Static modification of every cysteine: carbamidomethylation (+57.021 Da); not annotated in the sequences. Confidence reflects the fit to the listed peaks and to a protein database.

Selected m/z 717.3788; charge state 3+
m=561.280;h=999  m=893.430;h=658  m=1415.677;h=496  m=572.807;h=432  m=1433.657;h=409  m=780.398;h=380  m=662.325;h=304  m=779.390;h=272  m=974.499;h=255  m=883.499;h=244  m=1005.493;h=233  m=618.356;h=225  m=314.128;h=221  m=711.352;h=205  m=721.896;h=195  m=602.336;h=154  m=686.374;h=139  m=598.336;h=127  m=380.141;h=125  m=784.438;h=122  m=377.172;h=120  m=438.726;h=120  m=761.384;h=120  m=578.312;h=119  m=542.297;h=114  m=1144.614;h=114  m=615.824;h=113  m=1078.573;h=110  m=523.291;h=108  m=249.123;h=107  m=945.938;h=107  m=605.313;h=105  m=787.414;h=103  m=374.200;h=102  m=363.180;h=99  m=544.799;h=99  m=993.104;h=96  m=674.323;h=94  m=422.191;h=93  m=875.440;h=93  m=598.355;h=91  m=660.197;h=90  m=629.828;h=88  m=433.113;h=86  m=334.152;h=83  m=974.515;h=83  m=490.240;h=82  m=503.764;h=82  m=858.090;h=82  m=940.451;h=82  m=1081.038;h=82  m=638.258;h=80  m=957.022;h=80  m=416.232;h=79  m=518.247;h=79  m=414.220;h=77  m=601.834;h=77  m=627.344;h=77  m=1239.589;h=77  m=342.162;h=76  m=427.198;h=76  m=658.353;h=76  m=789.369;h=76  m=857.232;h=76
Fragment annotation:
561.280 → y5
779.390 → y7 +AF
893.430 → y8 +N
503.764 → y9^2 +I
618.356 → b5
875.440 → b7 +PC
974.515 → b8 +V
1144.614 → b10 +VA
572.807 → b10^2
686.374 → b12^2 +IN
721.896 → b13^2 +A
761.384 → y7-H2O
629.828 → y12-NH3^2
Shortlist:
- NVYKLPCVVAINAFPTDTK (very likely)
PTMs: only the fixed ones | Molecular formula: C98H156N24O28S | Precursor mass error: -4.5 ppm | Share of listed intensity explained: 34% | Bonds covered: 8 of 18 | Observed mass: 2149.115 Da

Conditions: Cleavage enzyme: trypsin.